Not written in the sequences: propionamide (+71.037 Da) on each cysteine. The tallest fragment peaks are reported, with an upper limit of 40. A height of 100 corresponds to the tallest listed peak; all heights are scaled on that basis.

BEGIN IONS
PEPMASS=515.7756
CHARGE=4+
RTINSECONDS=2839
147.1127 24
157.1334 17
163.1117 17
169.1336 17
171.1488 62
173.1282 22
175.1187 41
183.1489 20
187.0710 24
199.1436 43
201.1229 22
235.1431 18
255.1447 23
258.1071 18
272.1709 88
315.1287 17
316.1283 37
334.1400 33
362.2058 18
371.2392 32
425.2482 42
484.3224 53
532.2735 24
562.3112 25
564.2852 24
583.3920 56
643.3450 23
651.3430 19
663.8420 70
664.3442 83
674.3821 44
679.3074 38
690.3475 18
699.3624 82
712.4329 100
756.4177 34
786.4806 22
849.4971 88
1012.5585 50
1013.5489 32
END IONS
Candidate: VVYSTLAGEQYHEVLVPR (firm)
Molecular formula: C94H146N24O28
Theoretical neutral mass: 2059.0738 Da
Precursor mass error: -0.3 ppm
Explained intensity: 67%
Cleavages seen: 12 of 17
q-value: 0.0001
Taxon: Homo sapiens
Residues the ladder does not order: S4-L6, G8-Q10
Assigned peaks: y6 712.4329 | y2 272.1709 | y7 849.4971 | y11++ iso1 664.3442 | y12++ 699.3624 | y11++ 663.8420 | a2 171.1488 | y5 583.3920 | y4 484.3224 | y8 1012.5585 | b2 199.1436 | y7++ 425.2482 | y1 175.1187 | y3 371.2392 | internal GE 187.0710 | b5-H2O 532.2735 | y2-NH3 255.1447 | b3 362.2058 | internal EQ 258.1071 | internal GEQ 315.1287

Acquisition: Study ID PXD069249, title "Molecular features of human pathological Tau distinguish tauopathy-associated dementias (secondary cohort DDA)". Sample: Homo sapiens. Pathological Tau was isolated from post-mortem brain tissue of people with different tauopathies to find disease-specific molecular features. This subset compares progressive supranuclear palsy, corticobasal degeneration and Pick's disease in one brain region (Brodmann area 39). Brain homogenised, sarkosyl-insoluble fraction isolated, FASP digestion with trypsin, C18 desalting; nanoLC (120 min gradient, C18) on Q Exactive, label-free DDA with HCD. Protein cleavage by trypsin. Which instrument and fragmentation? Q Exactive HF and HCD.